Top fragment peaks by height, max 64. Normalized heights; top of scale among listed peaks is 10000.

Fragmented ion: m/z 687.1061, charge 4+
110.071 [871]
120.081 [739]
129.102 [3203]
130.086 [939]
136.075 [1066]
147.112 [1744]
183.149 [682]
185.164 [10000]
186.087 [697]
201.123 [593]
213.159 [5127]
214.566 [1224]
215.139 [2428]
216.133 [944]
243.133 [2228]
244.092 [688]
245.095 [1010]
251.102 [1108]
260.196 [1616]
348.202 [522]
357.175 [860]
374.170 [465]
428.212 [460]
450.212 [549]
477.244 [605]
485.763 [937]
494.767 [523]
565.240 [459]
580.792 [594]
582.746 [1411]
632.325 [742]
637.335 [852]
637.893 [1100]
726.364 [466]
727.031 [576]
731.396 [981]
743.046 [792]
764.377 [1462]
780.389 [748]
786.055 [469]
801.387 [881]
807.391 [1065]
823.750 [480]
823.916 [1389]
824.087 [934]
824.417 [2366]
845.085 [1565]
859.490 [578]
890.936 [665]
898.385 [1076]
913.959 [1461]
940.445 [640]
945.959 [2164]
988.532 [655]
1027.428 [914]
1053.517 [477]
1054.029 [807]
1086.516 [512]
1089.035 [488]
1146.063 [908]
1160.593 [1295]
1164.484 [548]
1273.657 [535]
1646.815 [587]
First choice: LVIENSSKPMPFELGDEKVNEEIK
ID confidence: confident, 99%
Could also be: none in contention
Mods: none; Elemental formula: C121H197N29O41S; Calculated mass: 2744.3942 Da; Precursor error: +0.4 ppm; Matched intensity: 63%; Bond coverage: 13 of 23; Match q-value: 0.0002
Fragment annotation:
a2 185.164
b2 213.159
y1-H2O 129.102
internal IE-CO 215.139
y14++ isotope 824.417
internal IE 243.133
y1 147.112
y2 260.196
y22+++ 845.085
y20+++ 764.377
y14++ 823.916
y21+++ 807.391
y6 731.396
internal SK 216.133
y1-NH3 130.086
y8-H2O++ 485.763
y20++ 1146.063
internal IEN 357.175
y11++ 637.335
y5 632.325
Imm-F 120.081
internal EN 244.092
y8 988.532
y10++ 580.792
y14 1646.815
y7 859.490
y11 1273.657
y8++ 494.767
y19++ 1089.035
y19+++ 726.364
internal PFE 374.170

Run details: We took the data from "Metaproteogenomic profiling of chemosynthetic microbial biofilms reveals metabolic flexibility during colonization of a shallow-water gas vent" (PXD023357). Sample conditions: organism: microbial mat metagenome (Epsilon- and Gammaproteobacteria); material: filamentous microbial biofilm; setting: shallow-water marine gas vent, about 3 m depth; extract: total protein, Laemmli buffer and urea, in-gel trypsin digest; method: label-free nanoLC-MS/MS, C18, Q Exactive HF, data-dependent acquisition. For digestion, trypsin was used.